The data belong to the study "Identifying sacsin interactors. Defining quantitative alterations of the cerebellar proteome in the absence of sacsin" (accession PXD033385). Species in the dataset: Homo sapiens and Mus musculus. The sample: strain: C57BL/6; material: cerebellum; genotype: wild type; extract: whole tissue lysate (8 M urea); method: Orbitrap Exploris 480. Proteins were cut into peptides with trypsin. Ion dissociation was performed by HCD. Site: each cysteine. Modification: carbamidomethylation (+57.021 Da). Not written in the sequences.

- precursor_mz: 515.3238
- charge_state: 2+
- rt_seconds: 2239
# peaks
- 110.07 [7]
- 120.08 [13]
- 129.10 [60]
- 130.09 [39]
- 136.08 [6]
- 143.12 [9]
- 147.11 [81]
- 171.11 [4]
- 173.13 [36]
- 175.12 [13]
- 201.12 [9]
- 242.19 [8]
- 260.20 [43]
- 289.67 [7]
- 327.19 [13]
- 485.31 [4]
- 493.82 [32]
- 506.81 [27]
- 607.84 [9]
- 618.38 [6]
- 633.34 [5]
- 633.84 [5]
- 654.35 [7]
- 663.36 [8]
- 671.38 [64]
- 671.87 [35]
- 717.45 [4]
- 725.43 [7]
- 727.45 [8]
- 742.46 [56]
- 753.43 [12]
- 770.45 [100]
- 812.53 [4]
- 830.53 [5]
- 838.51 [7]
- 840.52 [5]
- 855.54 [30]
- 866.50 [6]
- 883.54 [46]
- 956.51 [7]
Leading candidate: [Carbamyl]-RLVTTGVLK
Est. probability: 90%
Mods: carbamylation on the N-terminus
Elemental formula: C45H84N14O13
Error: -1.1 ppm
Share of listed intensity explained: 77%
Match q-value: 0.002
Neutral mass: 1028.633 Da
Residues the ladder does not order: T4-G6
Peak labels: 129.10 is y1-H2O | 130.09 is y1-NH3 | 147.11 is y1 | 173.13 is int. VT-CO | 201.12 is int. VT | 242.19 is y2-H2O | 260.20 is y2 | 327.19 is b6-H2O^2 | 506.81 is precursor-NH3^2 | 618.38 is y6 | 654.35 is b6-NH3 | 671.38 is b6 | 717.45 is y7 | 742.46 is a7 | 753.43 is b7-NH3 | 770.45 is b7 | 830.53 is y8 | 855.54 is a8 | 866.50 is b8-NH3 | 883.54 is b8